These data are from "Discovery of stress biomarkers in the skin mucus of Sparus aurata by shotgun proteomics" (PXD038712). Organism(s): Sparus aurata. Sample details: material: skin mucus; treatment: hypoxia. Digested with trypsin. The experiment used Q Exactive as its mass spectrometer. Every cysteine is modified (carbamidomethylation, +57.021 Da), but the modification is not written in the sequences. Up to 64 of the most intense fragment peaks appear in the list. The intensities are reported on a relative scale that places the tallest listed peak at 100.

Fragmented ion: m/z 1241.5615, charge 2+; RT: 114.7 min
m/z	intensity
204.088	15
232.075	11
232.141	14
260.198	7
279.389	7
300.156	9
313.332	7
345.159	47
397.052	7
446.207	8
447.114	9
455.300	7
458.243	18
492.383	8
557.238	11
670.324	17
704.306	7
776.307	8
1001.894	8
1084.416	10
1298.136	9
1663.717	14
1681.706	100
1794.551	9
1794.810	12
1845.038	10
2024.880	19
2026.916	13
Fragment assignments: 232.08 is b2, 232.14 is y2, 345.16 is b3, 458.24 is b4, 670.32 is b6-H2O, 1681.71 is y16, 2024.88 is y19
Sequence: CALITEIPAGATAEFQCNGMDGR
Certainty: 90%
Modifications: only the fixed ones
Molecular formula: C102H164N30O36S3
Theoretical neutral mass: 2481.1087 Da
Precursor error: -0.1 ppm
Bonds covered: 5 of 22
Measured neutral mass: 2481.108 Da